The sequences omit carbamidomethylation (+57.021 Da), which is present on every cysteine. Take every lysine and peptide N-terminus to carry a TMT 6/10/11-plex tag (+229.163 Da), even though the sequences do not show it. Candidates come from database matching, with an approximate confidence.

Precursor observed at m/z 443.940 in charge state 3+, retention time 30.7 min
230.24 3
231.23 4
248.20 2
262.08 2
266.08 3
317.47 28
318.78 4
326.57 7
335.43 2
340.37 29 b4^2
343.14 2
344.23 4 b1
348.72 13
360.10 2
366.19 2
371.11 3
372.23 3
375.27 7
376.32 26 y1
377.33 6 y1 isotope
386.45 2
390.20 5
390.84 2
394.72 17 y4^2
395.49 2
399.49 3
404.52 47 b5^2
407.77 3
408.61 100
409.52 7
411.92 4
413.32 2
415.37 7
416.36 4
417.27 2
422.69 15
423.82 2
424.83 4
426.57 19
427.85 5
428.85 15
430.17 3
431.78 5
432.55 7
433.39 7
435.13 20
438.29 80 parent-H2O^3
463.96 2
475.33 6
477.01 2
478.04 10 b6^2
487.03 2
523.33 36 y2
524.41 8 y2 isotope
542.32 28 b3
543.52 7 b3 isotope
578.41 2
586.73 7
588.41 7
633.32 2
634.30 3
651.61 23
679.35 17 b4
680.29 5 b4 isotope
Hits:
1. NVVHQFK	fairly high, 95%
Modified residues: only the fixed ones; Explained intensity: 45%; Protein: Lysine-specific demethylase RSBN1L (RSBN1L, Q6PCB5); Order not shown by the fragments: none

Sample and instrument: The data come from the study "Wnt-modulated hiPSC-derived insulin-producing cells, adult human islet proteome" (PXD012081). In terms of species, the sample is from Homo sapiens. Digestion: trypsin. MS2 spectra: CID, acquired on Orbitrap Fusion. Expect fragment mass errors of up to 0.5 m/z.